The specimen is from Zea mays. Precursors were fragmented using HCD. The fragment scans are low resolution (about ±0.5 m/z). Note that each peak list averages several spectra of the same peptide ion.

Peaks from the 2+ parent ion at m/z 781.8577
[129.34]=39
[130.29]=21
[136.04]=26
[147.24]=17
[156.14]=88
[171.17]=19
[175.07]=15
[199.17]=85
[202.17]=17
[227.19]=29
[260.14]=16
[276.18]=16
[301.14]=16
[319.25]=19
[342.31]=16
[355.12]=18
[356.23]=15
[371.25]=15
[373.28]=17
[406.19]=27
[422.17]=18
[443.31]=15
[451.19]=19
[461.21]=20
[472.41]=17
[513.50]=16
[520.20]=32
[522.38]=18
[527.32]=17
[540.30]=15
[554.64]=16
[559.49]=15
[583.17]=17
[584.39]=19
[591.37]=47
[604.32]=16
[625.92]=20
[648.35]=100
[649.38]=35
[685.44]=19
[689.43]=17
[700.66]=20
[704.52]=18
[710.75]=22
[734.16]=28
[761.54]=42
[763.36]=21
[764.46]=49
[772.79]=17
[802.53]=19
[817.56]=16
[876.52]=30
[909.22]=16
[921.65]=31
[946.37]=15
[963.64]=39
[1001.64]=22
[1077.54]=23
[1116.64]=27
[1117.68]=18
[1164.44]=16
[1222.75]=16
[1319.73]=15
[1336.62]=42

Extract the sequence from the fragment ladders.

Precursor: m/z 781.8577; charge: 2+; neutral mass: 1561.701 Da.

Reading from the C-terminal end, the y series starts at water plus a proton (19.018):
y1 156.14: +137.12 = H
y2 319.25: +163.11 = Y
y3 406.19: +86.94 = S
y4 520.20: +114.01 = N
y5 591.37: +71.17 = A
y6 648.35: +56.98 = G
y7 761.54: +113.19 = L/I
y8 876.52: +114.98 = D
y9 963.64: +87.12 = S
y10 1077.54: +113.90 = N
y11 1164.44: +86.90 = S
y13 1336.62: +172.18 = a gap that may be A + T, or D + G (this step gives no order)
MH+ exceeds the last y ion by 226.09, corresponding to a gap that may be E + P, or L/I + L/I (this step gives no order)

With a proton (1.007) as the starting point, the b ladder from the N-terminus reads:
b2 227.19: +226.18 = a gap that may be E + P, or L/I + L/I (this step gives no order)
b3 342.31: +115.12 = D
b ion 802.53: +460.22 = a gap, left open

Joining the ladders at b 342.31 and y 1164.44: 56.97 = G

That gives <226.18>DGSNSDLGANSYH; these steps do not settle the rest. Read L as L or I.

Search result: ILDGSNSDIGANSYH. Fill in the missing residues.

226.18 Da is IL, whose residues add up to 226.168.
Whole peptide: calculated 1561.701 Da, measured 1561.701.

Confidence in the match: very strong
Interpreted peaks:
- y_1, 156.14
- y_2, 319.25
- y_3, 406.19
- y_4, 520.20
- y_5, 591.37
- y_6, 648.35
- y_7, 761.54
- y_8, 876.52
- y_9, 963.64
- y_10, 1077.54
- y_11, 1164.44
- y_13, 1336.62
- b_2, 227.19
- b_3, 342.31
- b_8, 802.53
- y_2-H2O, 301.14
- y_9-NH3, 946.37
- a_2, 199.17
- a_4, 371.25
- b_6-NH3 or y_11^2, 583.17
- p-H2O^2, 772.79
- immonium Y, 136.04
- y_6 iso1, 649.38